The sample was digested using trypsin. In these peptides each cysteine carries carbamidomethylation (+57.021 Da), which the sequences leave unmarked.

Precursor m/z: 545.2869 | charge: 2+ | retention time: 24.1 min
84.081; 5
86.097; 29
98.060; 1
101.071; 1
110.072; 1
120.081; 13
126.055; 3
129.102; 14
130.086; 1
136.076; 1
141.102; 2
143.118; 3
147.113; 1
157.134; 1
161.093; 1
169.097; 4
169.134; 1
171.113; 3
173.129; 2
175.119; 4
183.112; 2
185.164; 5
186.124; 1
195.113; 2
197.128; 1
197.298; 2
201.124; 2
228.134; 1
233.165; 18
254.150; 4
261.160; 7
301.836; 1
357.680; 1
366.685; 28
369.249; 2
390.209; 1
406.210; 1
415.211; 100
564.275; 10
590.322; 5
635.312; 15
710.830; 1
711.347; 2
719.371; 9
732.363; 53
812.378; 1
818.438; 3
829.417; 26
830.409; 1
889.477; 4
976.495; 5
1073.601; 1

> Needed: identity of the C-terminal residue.
Arginine, R.

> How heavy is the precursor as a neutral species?
1088.559 Da, found by subtracting 1.00728 from the m/z and multiplying the difference by 2.

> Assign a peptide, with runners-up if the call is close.
LFPPASTNSR, probability 99%

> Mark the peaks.
86.097: immonium L/I, 120.081: immonium F, 141.102: int. PA-CO, 169.097: int. PA, 175.119: y1, 195.113: int. PP, 233.165: a2, 261.160: b2, 357.680: y7-H2O(2+), 366.685: y7(2+), 406.210: y8-H2O(2+), 415.211: y8(2+), 564.275: y5, 635.312: y6, 732.363: y7, 829.417: y8

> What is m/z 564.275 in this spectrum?
The identity of the m/z 564.275 peak is y5: the last 5 residues (STNSR), charge 1+.

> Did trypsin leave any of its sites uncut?
None.

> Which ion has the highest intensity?
The signal at m/z 415.211 corresponds to y8(2+), namely the last 8 residues (PPASTNSR), charge 2+.

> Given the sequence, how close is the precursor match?
Expected m/z 545.2880; deviation -2.0 ppm.